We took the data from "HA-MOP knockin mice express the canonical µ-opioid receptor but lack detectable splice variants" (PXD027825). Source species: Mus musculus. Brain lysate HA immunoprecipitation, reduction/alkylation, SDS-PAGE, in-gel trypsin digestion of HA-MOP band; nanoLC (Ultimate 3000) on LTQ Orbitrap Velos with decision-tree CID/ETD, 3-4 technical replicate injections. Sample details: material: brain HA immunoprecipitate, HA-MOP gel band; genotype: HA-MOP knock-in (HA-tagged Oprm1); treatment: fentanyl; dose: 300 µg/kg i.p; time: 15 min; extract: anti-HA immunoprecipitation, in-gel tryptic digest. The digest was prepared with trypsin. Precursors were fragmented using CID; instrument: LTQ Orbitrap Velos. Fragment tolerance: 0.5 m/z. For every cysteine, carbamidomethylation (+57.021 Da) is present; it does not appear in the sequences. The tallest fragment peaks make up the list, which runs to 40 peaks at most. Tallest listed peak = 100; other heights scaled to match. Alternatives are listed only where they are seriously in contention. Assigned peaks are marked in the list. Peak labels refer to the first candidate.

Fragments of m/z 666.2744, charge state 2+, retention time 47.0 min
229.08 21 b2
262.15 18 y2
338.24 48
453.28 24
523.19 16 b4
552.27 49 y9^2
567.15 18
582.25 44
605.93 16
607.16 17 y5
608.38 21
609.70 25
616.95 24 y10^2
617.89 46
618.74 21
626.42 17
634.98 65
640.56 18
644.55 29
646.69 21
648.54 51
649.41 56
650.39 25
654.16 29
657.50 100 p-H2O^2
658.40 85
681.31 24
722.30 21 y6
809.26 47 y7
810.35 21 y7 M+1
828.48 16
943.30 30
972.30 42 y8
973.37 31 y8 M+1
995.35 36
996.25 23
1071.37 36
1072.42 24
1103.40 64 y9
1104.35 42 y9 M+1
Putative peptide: VEMYSDEESSR [confident]
Modified residues: none; Calculated mass: 1330.5347 Da; Precursor mass error: -0.3 ppm; Intensity explained: 38%; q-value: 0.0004; Protein: Zinc finger protein Eos (Ikzf4, Q8C208); Residues: 101-111; Species: Mus musculus; Measured neutral mass: 1330.534 Da; Residues the ladder does not order: E7-S9, S10-R11